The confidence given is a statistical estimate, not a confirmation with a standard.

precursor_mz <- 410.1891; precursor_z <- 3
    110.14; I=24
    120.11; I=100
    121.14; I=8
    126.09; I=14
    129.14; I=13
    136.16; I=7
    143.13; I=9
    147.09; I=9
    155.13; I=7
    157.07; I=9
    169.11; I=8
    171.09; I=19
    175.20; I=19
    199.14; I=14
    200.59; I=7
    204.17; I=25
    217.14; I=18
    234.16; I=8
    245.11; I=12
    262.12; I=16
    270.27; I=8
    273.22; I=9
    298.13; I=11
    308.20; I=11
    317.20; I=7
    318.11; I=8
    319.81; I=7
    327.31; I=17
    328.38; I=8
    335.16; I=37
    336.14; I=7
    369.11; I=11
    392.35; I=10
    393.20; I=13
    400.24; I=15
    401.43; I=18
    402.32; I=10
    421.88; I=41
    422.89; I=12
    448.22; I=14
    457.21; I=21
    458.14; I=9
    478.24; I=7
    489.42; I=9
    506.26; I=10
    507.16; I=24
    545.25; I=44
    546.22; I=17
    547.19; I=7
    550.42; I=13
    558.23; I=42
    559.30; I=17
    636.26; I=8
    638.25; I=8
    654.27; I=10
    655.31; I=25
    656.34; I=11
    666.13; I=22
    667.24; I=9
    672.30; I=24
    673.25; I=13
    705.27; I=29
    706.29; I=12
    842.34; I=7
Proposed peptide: ESGIHC[Carbamidomethyl]PLC[Carbamidomethyl]R [very high]
Mods: carbamidomethylation on C6 and carbamidomethylation on C9
Molecular formula: C49H81N17O16S2
Error: -2.8 ppm
Matched intensity: 32%
Cleavages seen: 9 of 9
Protein match: E3 ubiquitin-protein ligase RNF138 (Rnf138, Q9CQE0)
Residues: 49-58
Precursor neutral mass: 1227.545 Da
Order not fixed by the main ion series: none
Peak assignments:
    110.14; I=24 imm(H)
    120.11; I=100 unassigned
    121.14; I=8 unassigned
    126.09; I=14 unassigned
    129.14; I=13 unassigned
    136.16; I=7 unassigned
    143.13; I=9 unassigned
    147.09; I=9 unassigned
    155.13; I=7 unassigned
    157.07; I=9 y1-H2O
    169.11; I=8 unassigned
    171.09; I=19 unassigned
    175.20; I=19 y1
    199.14; I=14 unassigned
    200.59; I=7 unassigned
    204.17; I=25 unassigned
    217.14; I=18 b2
    234.16; I=8 unassigned
    245.11; I=12 unassigned
    262.12; I=16 unassigned
    270.27; I=8 unassigned
    273.22; I=9 y4^2
    298.13; I=11 unassigned
    308.20; I=11 unassigned
    317.20; I=7 y2-H2O
    318.11; I=8 y2-NH3
    319.81; I=7 unassigned
    327.31; I=17 unassigned
    328.38; I=8 unassigned
    335.16; I=37 y2
    336.14; I=7 unassigned
    369.11; I=11 unassigned
    392.35; I=10 unassigned
    393.20; I=13 unassigned
    400.24; I=15 unassigned
    401.43; I=18 unassigned
    402.32; I=10 unassigned
    421.88; I=41 y6^2
    422.89; I=12 unassigned
    448.22; I=14 y3
    457.21; I=21 unassigned
    458.14; I=9 unassigned
    478.24; I=7 y7^2
    489.42; I=9 unassigned
    506.26; I=10 b5-H2O
    507.16; I=24 unassigned
    545.25; I=44 y4
    546.22; I=17 y4 13C
    547.19; I=7 unassigned
    550.42; I=13 y9^2
    558.23; I=42 unassigned
    559.30; I=17 unassigned
    636.26; I=8 unassigned
    638.25; I=8 unassigned
    654.27; I=10 unassigned
    655.31; I=25 unassigned
    656.34; I=11 unassigned
    666.13; I=22 unassigned
    667.24; I=9 unassigned
    672.30; I=24 unassigned
    673.25; I=13 unassigned
    705.27; I=29 y5
    706.29; I=12 y5 13C
    842.34; I=7 y6

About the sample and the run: Biological source: Mus musculus. Experimental condition: material: foetal testis; time: embryonic day 16.5; genotype: wild type; treatment: benzonase; extract: anti-HA immunoprecipitation. Protease: trypsin. MS instrument: Orbitrap Fusion Lumos | fragmentation: HCD. MS2 resolution: low (0.5 m/z tolerance).